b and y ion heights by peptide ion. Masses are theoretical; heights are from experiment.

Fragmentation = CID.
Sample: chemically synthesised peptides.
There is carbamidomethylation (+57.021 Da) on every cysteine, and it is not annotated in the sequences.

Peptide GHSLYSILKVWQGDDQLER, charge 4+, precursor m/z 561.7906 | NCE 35
175.119=6% [y1]
195.088=1% [b2]
198.106=1% [b4^2]
209.126=2% [y3^2]
273.156=3% [y4^2]
279.637=1% [b5^2]
282.120=1% [b3]
304.162=31% [y2]
323.153=4% [b6^2]
330.669=11% [y5^2]
333.859=1% [b9^3]
379.695=28% [b7^2]
388.183=9% [y6^2]
395.204=2% [b4]
416.693=22% [y7^2]
417.246=69% [y3]
428.908=4% [b11^3]
436.237=22% [b8^2]
458.565=1% [y11^3]
471.594=77% [b12^3]
480.723=7% [y8^2]
490.602=34% [b13^3]
496.260=14% [y12^3]
500.285=11% [b9^2]
528.944=21% [b14^3]
533.954=10% [y13^3]
545.304=26% [y4]
549.819=31% [b10^2]
558.267=1% [b5]
567.286=3% [b15^3]
609.972=13% [b16^3]
617.320=1% [y15^3]
623.297=2% [y10^2]
642.859=31% [b11^2]
645.299=15% [b6]
660.331=39% [y5]
684.025=2% [y17^3]
687.344=19% [y11^2]
706.888=100% [b12^2]
735.399=43% [b13^2]
743.886=45% [y12^2]
758.383=18% [b7]
775.358=14% [y6]
792.912=37% [b14^2]
832.380=40% [y7]
843.944=7% [y14^2]
850.426=13% [b15^2]
871.467=7% [b8]
914.455=32% [b16^2]
925.476=1% [y15^2]
960.438=1% [y8]
999.562=1% [b9]
1025.534=1% [y17^2]
1035.518=1% [b18^2]
1098.631=1% [b10]
1146.517=1% [y9]
1245.586=1% [y10]
1284.710=1% [b11]
1412.769=1% [b12]

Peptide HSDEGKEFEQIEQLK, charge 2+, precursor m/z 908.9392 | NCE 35
388.255=24% [y3]
444.245=7% [y7^2]
469.168=40% [b4]
517.298=32% [y4]
526.189=9% [b5]
530.223=11% [b9^2]
594.252=25% [b10^2]
630.382=40% [y5]
646.348=24% [y10^2]
654.284=13% [b6]
715.315=24% [b12^2]
739.380=16% [y12^2]
758.441=100% [y6]
779.344=83% [b13^2]
783.327=12% [b7]
796.894=31% [y13^2]
840.410=37% [y14^2]
887.483=95% [y7]
930.395=33% [b8]
1034.552=42% [y8]
1059.438=17% [b9]
1163.594=63% [y9]
1187.496=9% [b10]
1300.580=55% [b11]
1348.711=26% [y11]
1429.623=29% [b12]
1477.753=60% [y12]
1557.682=30% [b13]
1592.780=17% [y13]
1670.766=20% [b14]

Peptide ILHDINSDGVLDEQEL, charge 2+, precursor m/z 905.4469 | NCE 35
261.145=1% [y2]
364.234=3% [b3]
389.203=6% [y3]
479.261=7% [b4]
483.238=1% [b9^2]
518.246=4% [y4]
532.772=1% [b10^2]
589.314=1% [b11^2]
592.345=14% [b5]
633.273=11% [y5]
646.828=5% [b12^2]
706.388=19% [b6]
711.349=6% [b13^2]
746.357=38% [y6]
775.378=24% [b14^2]
793.420=11% [b7]
839.900=80% [b15^2]
845.425=4% [y7]
848.905=2% [y15^2]
908.447=4% [b8]
965.469=9% [b9]
1017.474=6% [y9]
1064.537=100% [b10]
1104.505=12% [y10]
1177.621=82% [b11]
1218.548=11% [y11]
1292.648=35% [b12]
1331.633=2% [y12]
1421.691=28% [b13]
1446.659=1% [y13]
1549.749=16% [b14]
1583.718=1% [y14]
1678.792=1% [b15]
1696.802=1% [y15]

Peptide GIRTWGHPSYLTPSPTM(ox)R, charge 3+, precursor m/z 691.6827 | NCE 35
212.105=1% [y3^2]
260.631=1% [y4^2]
304.147=1% [y5^2]
307.674=1% [b5^2]
322.154=1% [y2]
327.214=1% [b3]
336.185=1% [b6^2]
352.673=6% [y6^2]
403.197=2% [y7^2]
404.714=14% [b7^2]
423.202=1% [y3]
428.262=1% [b4]
453.241=5% [b8^2]
496.757=18% [b9^2]
520.255=6% [y4]
541.271=1% [y9^2]
578.288=30% [b10^2]
607.287=6% [y5]
614.341=4% [b5]
633.313=40% [y11^2]
634.830=87% [b11^2]
671.362=29% [b6]
685.354=33% [b12^2]
704.340=100% [y6]
730.354=1% [y13^2]
733.881=2% [b13^2]
777.397=11% [b14^2]
805.387=44% [y7]
808.421=70% [b7]
823.393=1% [y14^2]
873.917=5% [y15^2]
876.447=2% [b16^2]
905.474=2% [b8]
918.471=16% [y8]
949.965=2% [b17^2]
992.506=1% [b9]
1008.510=1% [y17^2]
1081.535=10% [y9]
1155.569=2% [b10]
1168.567=2% [y10]
1265.620=4% [y11]
1268.653=1% [b11]
1369.701=3% [b12]
1466.754=1% [b13]
1553.786=1% [b14]

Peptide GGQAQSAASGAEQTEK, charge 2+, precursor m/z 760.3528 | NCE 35
243.109=6% [b3]
276.155=3% [y2]
314.146=13% [b4]
377.203=15% [y3]
425.201=9% [y8^2]
442.204=16% [b5]
496.238=1% [y10^2]
505.262=18% [y4]
529.237=12% [b6]
600.274=25% [b7]
603.784=2% [y12^2]
634.304=31% [y5]
639.302=7% [y13^2]
671.311=30% [b8]
703.331=6% [y14^2]
705.341=16% [y6]
815.364=5% [b10]
849.395=100% [y8]
886.401=16% [b11]
920.432=78% [y9]
991.469=47% [y10]
1015.444=16% [b12]
1078.501=77% [y11]
1143.503=16% [b13]
1206.560=20% [y12]
1244.550=6% [b14]
1277.597=9% [y13]
1373.593=10% [b15]

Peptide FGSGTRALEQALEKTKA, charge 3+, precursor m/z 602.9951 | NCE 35
205.097=19% [b2]
218.150=6% [y2]
224.150=1% [y4^2]
288.671=1% [y5^2]
292.129=7% [b3]
319.198=15% [y3]
339.172=1% [b7^2]
345.213=15% [y6^2]
349.151=7% [b4]
380.732=15% [y7^2]
395.714=6% [b8^2]
444.761=13% [y8^2]
447.293=45% [y4]
460.235=20% [b9^2]
509.282=8% [y9^2]
524.265=63% [b10^2]
559.783=84% [b11^2]
565.824=7% [y10^2]
576.335=85% [y5]
606.299=3% [b6]
616.325=15% [b12^2]
677.337=13% [b7]
679.394=9% [y12^2]
680.846=22% [b13^2]
689.419=100% [y6]
729.917=15% [y13^2]
744.894=13% [b14^2]
758.428=61% [y14^2]
760.456=77% [y7]
790.421=36% [b8]
795.418=63% [b15^2]
801.944=82% [y15^2]
830.455=89% [y16^2]
859.465=39% [b16^2]
888.515=16% [y8]
919.463=58% [b9]
1017.557=12% [y9]
1047.522=17% [b10]
1118.559=20% [b11]
1130.642=1% [y10]
1201.679=1% [y11]
1231.643=5% [b12]
1360.686=5% [b13]
1458.828=1% [y13]
1488.781=1% [b14]

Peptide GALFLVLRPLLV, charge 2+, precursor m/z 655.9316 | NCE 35
231.170=2% [y2]
355.750=1% [y6^2]
389.218=2% [b4]
441.307=79% [y4]
502.302=2% [b5]
535.360=2% [y9^2]
591.902=2% [y10^2]
597.392=90% [b11^2]
597.408=90% [y5]
601.371=13% [b6]
627.421=20% [y11^2]
710.492=9% [y6]
714.455=16% [b7]
809.561=5% [y7]
870.556=100% [b8]
922.645=4% [y8]
1069.713=1% [y9]
1080.693=5% [b10]
1193.777=2% [b11]

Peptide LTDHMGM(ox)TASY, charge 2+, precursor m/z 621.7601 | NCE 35
182.081=9% [y1]
215.139=3% [b2]
269.113=61% [y2]
328.147=1% [b6^2]
330.166=1% [b3]
340.150=5% [y3]
401.665=2% [b7^2]
441.198=16% [y4]
452.189=2% [b8^2]
457.181=2% [y8^2]
467.225=6% [b4]
487.707=15% [b9^2]
514.694=1% [y9^2]
531.223=76% [b10^2]
565.218=2% [y10^2]
588.233=2% [y5]
598.265=15% [b5]
645.255=3% [y6]
655.287=2% [b6]
776.295=5% [y7]
802.322=20% [b7]
903.370=17% [b8]
913.354=2% [y8]
974.407=100% [b9]
1028.381=5% [y9]
1061.439=22% [b10]
1129.429=1% [y10]

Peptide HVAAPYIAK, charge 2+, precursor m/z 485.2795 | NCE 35
147.113=2% [y1]
190.108=1% [b4^2]
218.150=5% [y2]
237.135=42% [b2]
296.179=1% [y5^2]
308.172=3% [b3]
320.166=1% [b6^2]
331.234=2% [y3]
367.216=1% [y7^2]
376.708=3% [b7^2]
379.209=6% [b4]
412.227=2% [b8^2]
416.750=1% [y8^2]
476.262=39% [b5]
494.297=1% [y4]
591.350=7% [y5]
639.325=4% [b6]
662.387=10% [y6]
733.424=100% [y7]
752.409=10% [b7]
823.446=10% [b8]
832.493=19% [y8]